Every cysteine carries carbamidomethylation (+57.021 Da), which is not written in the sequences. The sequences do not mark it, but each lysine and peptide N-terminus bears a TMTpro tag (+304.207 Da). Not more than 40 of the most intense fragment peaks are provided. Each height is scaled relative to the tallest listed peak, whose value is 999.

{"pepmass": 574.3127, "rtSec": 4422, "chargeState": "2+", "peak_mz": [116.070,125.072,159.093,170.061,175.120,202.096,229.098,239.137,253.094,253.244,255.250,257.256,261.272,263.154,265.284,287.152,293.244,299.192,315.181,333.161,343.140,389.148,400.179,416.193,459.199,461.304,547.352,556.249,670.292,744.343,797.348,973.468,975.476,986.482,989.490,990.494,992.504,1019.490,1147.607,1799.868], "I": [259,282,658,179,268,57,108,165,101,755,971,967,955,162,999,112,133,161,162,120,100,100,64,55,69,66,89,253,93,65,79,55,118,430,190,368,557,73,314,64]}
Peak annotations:
175.120: y1 +R
744.343: y6
461.304: b2 +VG
459.199: y3-17
556.249: y4-17
670.292: y5-17
547.352: a3
159.093: immonium W
Candidate peptides:
1) VGNPWDR (confidence 90%)
PTMs: only the fixed ones | Mass error: +0.2 ppm | Cleavages seen: 3 of 6 | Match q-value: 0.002 | Observed mass: 1146.611 Da | Order not shown by the fragments: N3-D6

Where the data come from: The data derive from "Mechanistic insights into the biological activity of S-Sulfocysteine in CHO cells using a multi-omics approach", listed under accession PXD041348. Origin (species): Cricetulus griseus. Recorded for this sample: run type: fraction series; strain: CHO-K1 GS; material: cells; extract: tryptic peptides, high pH reversed-phase fraction; fraction: fraction 3. Cleavage enzyme: trypsin. The mass spectrometer used for acquisition was timsTOF Pro.